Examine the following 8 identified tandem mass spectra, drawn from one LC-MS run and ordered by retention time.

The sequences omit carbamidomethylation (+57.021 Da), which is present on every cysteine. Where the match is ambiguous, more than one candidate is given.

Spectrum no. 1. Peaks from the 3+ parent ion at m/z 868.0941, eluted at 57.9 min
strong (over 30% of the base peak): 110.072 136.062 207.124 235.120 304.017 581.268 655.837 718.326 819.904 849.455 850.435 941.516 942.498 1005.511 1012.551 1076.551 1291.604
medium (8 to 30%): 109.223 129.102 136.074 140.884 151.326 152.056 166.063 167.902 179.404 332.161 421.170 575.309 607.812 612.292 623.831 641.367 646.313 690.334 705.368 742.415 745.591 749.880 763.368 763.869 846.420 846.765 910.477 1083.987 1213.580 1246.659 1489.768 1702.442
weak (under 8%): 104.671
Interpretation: IESHNHPSFIEPHAGAATGVGGIM(+15.99)R as its M+1 isotope
Match confidence: 0.90
Other possibilities: none in contention
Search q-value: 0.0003
Source protein: Phosphoribosylformylglycinamidine synthase subunit PurL (purL, A0ABN0BDH4)
Precursor neutral mass: 2601.260 Da (M+1 peak)
Fragment annotation:
- 705.37: y7
- 1005.51: y11
- 1076.55: y12
- 655.84: y14++
- 850.44: y17++
- 581.27: b5
- 718.33: b6
- 1291.60: b11
- 646.31: b11++
- 763.37: b13++
- 742.42: y8-CH4SO
- 941.52: y11-CH4SO
- 1012.55: y12-CH4SO
- 1246.66: y14-CH4SO
- 690.33: a6
- 846.42: p-CH4SO+++
- 332.16: PSF internal
- 110.07: imm H
- 763.87: b13++ isotope

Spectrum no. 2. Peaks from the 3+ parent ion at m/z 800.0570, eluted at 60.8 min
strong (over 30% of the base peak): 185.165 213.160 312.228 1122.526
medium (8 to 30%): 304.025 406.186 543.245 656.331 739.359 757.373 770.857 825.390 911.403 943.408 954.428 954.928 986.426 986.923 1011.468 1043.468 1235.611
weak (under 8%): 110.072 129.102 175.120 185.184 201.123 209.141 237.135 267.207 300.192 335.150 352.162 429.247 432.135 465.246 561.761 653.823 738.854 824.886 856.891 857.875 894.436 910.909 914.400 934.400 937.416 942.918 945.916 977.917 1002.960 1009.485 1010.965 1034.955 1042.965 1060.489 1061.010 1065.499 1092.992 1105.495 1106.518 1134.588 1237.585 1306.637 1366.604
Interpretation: VIVISGDGDSM(+15.99)AIGGNHTIHACR as its M+2 isotope
Match confidence: 0.99
Other possibilities: none in contention
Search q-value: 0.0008
Source protein: 2-oxoglutarate-acceptor oxidoreductase subunit OorB (oorB, A0ABN0B8A6)
Precursor neutral mass: 2397.149 Da (M+2 peak)
Fragment annotation:
- 175.12: y1
- 335.15: y2
- 406.19: y3
- 543.25: y4
- 656.33: y5
- 757.37: y6
- 894.44: y7
- 1065.50: y9
- 1122.53: y10
- 561.76: y10++
- 1235.61: y11
- 1306.64: y12
- 653.82: y12++
- 770.86: y14++
- 856.89: y16++
- 914.40: y17++
- 942.92: y18++
- 986.43: y19++
- 1042.97: y20++
- 213.16: b2
- 312.23: b3
- 739.36: y6-H2O
- 1105.50: y10-NH3
- 824.89: y16-CH4SO++
- 910.91: y18-CH4SO++
- 934.40: y18-NH3++
- 954.43: y19-CH4SO++
- 977.92: y19-NH3++
- 1010.97: y20-CH4SO++
- 185.17: a2
- 201.12: IS internal
- 300.19: VIS internal
- 110.07: imm H
- 825.39: y16-CH4SO++ isotope
- 911.40: y18-CH4SO++ isotope
- 954.93: y19-CH4SO++ isotope
- 986.92: y19++ isotope
- 1011.47: y20-CH4SO++ isotope
- 1043.47: y20++ isotope

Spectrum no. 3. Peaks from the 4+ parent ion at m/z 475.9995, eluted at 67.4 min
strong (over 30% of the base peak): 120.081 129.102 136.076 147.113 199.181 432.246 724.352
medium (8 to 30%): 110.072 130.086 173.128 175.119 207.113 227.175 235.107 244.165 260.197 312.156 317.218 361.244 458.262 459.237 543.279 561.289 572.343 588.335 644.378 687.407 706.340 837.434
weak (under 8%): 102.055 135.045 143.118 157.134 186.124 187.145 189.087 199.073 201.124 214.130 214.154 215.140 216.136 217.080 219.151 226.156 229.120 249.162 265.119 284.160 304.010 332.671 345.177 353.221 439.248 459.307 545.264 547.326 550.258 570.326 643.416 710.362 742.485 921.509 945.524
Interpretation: TDKEAFSSISFVESKPK as its M+1 isotope
Match confidence: 0.99
Other possibilities: none in contention
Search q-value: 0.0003
Source protein: Lipoprotein (HCBAA847_0715, A0AAI8MLV0)
Precursor neutral mass: 1899.969 Da (M+1 peak)
Fragment annotation:
- 147.11: y1
- 244.17: y2
- 588.34: y5
- 687.41: y6
- 921.51: y8
- 217.08: b2
- 345.18: b3
- 545.26: b5
- 129.10: y1-H2O
- 130.09: y1-NH3
- 226.16: y2-H2O
- 570.33: y5-H2O
- 199.07: b2-H2O
- 189.09: a2
- 102.06: imm E
- 120.08: imm F

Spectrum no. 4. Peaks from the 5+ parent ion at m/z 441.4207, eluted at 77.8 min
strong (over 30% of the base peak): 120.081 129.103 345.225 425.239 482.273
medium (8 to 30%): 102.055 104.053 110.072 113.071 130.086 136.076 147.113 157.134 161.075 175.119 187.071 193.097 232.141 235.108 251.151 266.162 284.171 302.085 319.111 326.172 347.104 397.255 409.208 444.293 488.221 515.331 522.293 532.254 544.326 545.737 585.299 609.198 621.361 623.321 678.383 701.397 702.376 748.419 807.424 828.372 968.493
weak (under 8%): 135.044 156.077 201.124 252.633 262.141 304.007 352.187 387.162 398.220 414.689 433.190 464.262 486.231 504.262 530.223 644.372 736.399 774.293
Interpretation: AIKDGNDEDFKGYGFFIHK as its M+2 isotope
Match confidence: 0.90
Other possibilities: none in contention
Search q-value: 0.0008
Source protein: Nitrate reductase (napA, A0AAI8QH72)
Precursor neutral mass: 2202.067 Da (M+2 peak)
Fragment annotation:
- 147.11: y1
- 284.17: y2
- 397.26: y3
- 544.33: y4
- 748.42: y6
- 968.49: y8
- 129.10: y1-H2O
- 130.09: y1-NH3
- 266.16: y2-H2O
- 157.13: a2
- 398.22: FIH internal
- 102.06: imm E
- 110.07: imm H
- 120.08: imm F
- 136.08: imm Y

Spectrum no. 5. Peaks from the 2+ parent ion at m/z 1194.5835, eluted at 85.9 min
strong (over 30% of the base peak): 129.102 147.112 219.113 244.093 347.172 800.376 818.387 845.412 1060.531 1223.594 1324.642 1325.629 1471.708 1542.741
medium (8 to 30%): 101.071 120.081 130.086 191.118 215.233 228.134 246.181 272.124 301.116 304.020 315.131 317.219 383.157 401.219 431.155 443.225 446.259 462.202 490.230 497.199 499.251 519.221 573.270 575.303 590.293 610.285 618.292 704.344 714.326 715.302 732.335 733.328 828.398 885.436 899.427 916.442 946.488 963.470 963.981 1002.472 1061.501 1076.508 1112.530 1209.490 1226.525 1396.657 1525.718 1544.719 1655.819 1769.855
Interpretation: FAQN(+0.98)GVNIAFTYNKNEEEAVK as its M+1 isotope
Match confidence: 0.90
Other possibilities: none in contention
Source protein: 7-alpha-hydroxysteroid dehydrogenase (HCBAA847_1213, A0AAI8MJ46)
Precursor neutral mass: 2387.152 Da (M+1 peak)
Fragment annotation:
- 147.11: y1
- 246.18: y2
- 317.22: y3
- 446.26: y4
- 575.30: y5
- 704.34: y6
- 818.39: y7
- 946.49: y8
- 1060.53: y9
- 1223.59: y10
- 1324.64: y11
- 1471.71: y12
- 1542.74: y13
- 1655.82: y14
- 1769.86: y15
- 885.44: y15++
- 963.47: y17++
- 219.11: b2
- 347.17: b3
- 462.20: b4
- 519.22: b5
- 618.29: b6
- 732.34: b7
- 845.41: b8
- 916.44: b9
- 129.10: y1-H2O
- 130.09: y1-NH3
- 800.38: y7-H2O
- 1525.72: y13-NH3
- 1076.51: y19-NH3++
- 714.33: b7-H2O
- 715.30: b7-NH3
- 828.40: b8-NH3
- 899.43: b9-NH3
- 1112.53: b20-NH3++
- 191.12: a2
- 590.29: a6
- 228.13: NI internal
- 244.09: QN(+0.98) internal
- 272.12: N(+0.98)GV internal
- 301.12: QN(+0.98)G internal
- 315.13: AQN(+0.98) internal
- 101.07: imm Q
- 120.08: imm F

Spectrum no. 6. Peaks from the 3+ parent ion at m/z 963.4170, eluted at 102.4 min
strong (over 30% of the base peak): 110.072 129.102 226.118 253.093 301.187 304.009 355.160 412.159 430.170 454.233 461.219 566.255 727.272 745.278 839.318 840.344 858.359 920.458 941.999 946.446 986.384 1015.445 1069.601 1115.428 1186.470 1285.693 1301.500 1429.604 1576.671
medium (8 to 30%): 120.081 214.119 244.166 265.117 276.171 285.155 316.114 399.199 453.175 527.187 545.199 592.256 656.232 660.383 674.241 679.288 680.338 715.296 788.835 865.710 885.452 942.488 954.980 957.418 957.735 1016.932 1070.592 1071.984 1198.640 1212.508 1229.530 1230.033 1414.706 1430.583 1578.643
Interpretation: EYHDEALPQEVFKDAEFCSMCGPK as its M+1 isotope
Match confidence: 0.99
Other possibilities: none in contention
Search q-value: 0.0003
Source protein: Phosphomethylpyrimidine synthase (thiC, A0AAI8MNZ5)
Precursor neutral mass: 2887.229 Da (M+1 peak)
Fragment annotation:
- 244.17: y2
- 301.19: y3
- 461.22: y4
- 592.26: y5
- 679.29: y6
- 839.32: y7
- 986.38: y8
- 1115.43: y9
- 1186.47: y10
- 1301.50: y11
- 1429.60: y12
- 715.30: y12++
- 1576.67: y13
- 788.84: y13++
- 1015.45: y17++
- 1071.98: y18++
- 1229.53: y21++
- 865.71: y22+++
- 430.17: b3
- 545.20: b4
- 674.24: b5
- 745.28: b6
- 858.36: b7
- 1212.51: b10
- 129.10: y1-H2O
- 412.16: b3-H2O
- 527.19: b4-H2O
- 656.23: b5-H2O
- 727.27: b6-H2O
- 840.34: b7-H2O
- 265.12: a2
- 957.42: p-NH3+++
- 226.12: PQ internal
- 253.09: HD internal
- 276.17: FK internal
- 316.11: DEA internal
- 355.16: PQE internal
- 453.18: HDEA internal
- 110.07: imm H
- 120.08: imm F
- 1230.03: y21++ isotope

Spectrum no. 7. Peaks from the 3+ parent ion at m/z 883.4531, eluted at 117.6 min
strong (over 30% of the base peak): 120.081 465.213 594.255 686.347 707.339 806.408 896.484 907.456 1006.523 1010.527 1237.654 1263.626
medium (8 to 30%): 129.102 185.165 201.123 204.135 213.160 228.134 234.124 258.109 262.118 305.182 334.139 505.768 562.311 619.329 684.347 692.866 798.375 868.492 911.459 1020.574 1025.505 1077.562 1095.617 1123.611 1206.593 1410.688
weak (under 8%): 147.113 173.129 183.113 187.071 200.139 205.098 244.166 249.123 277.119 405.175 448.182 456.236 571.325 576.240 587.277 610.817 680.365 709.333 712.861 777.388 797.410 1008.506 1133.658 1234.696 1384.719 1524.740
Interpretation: VLSDRDPLNLNFGEAVTVLECTGK as its M+1 isotope
Match confidence: 0.99
Other possibilities: none in contention
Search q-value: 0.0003
Source protein: Glyceraldehyde-3-phosphate dehydrogenase (gap, A0AAI8MQ04)
Precursor neutral mass: 2647.337 Da (M+1 peak)
Fragment annotation:
- 147.11: y1
- 204.14: y2
- 305.18: y3
- 465.21: y4
- 594.26: y5
- 707.34: y6
- 806.41: y7
- 907.46: y8
- 1006.52: y9
- 1077.56: y10
- 1206.59: y11
- 1263.63: y12
- 1410.69: y13
- 1524.74: y14
- 213.16: b2
- 571.33: b5
- 686.35: b6
- 896.48: b8
- 1010.53: b9
- 505.77: b9++
- 1123.61: b10
- 562.31: b10++
- 1237.65: b11
- 619.33: b11++
- 1384.72: b12
- 692.87: b12++
- 129.10: y1-H2O
- 448.18: y4-NH3
- 576.24: y5-H2O
- 610.82: b11-NH3++
- 684.35: b12-NH3++
- 712.86: b13-NH3++
- 777.39: b14-NH3++
- 185.17: a2
- 868.49: a8
- 1095.62: a10
- 173.13: LS-CO internal
- 183.11: LS-H2O internal
- 187.07: GE internal
- 200.14: LN-CO internal
- 201.12: LS internal
- 205.10: FG internal
- 228.13: LN internal
- 234.12: NF-CO internal
- 258.11: GEA internal
- 262.12: NF internal
- 334.14: FGE internal
- 405.18: FGEA internal
- 120.08: imm F

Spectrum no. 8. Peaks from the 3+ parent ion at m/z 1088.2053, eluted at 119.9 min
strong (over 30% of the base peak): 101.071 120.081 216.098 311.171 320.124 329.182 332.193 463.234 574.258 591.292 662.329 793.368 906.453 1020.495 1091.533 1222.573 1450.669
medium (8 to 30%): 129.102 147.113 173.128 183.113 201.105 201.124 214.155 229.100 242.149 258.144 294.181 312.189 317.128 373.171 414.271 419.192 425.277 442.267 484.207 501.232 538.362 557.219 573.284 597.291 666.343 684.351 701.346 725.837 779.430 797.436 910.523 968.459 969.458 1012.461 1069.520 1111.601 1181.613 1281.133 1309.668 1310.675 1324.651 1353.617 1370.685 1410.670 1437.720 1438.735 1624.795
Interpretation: LSQLGDSPITLIKEDSNPMMANLMAQMGQK as its M+1 isotope
Match confidence: 0.99
Other possibilities: none in contention
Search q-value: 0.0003
Source protein: Chaperone protein HtpG (htpG, A0AAI8MM16)
Precursor neutral mass: 3261.594 Da (M+1 peak)
Fragment annotation:
- 147.11: y1
- 332.19: y3
- 463.23: y4
- 591.29: y5
- 662.33: y6
- 793.37: y7
- 906.45: y8
- 1020.50: y9
- 1091.53: y10
- 1222.57: y11
- 1353.62: y12
- 1450.67: y13
- 725.84: y13++
- 1012.46: y18++
- 1281.13: y23++
- 1324.65: y24++
- 1410.67: y26++
- 201.12: b2
- 329.18: b3
- 442.27: b4
- 701.35: b7
- 129.10: y1-H2O
- 258.14: y2-NH3
- 183.11: b2-H2O
- 311.17: b3-H2O
- 597.29: b6-NH3
- 173.13: a2
- 414.27: a4
- 201.11: PM-CO internal
- 214.16: QL-CO internal
- 216.10: SQ internal
- 229.10: PM internal
- 242.15: QL internal
- 294.18: PIT-H2O internal
- 312.19: PIT internal
- 317.13: MAN internal
- 373.17: KED internal
- 425.28: PITL internal
- 538.36: PITLI internal
- 101.07: imm Q

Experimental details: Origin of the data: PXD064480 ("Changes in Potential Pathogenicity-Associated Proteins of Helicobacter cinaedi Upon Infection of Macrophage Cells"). Sample organism: Helicobacter cinaedi CCUG 18818 = ATCC BAA-847. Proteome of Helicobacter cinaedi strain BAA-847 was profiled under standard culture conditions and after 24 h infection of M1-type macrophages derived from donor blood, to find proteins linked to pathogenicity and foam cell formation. Recorded for this sample: strain: ATCC BAA-847. Enzyme used for proteolysis: trypsin. The measurements were made on Q Exactive HF.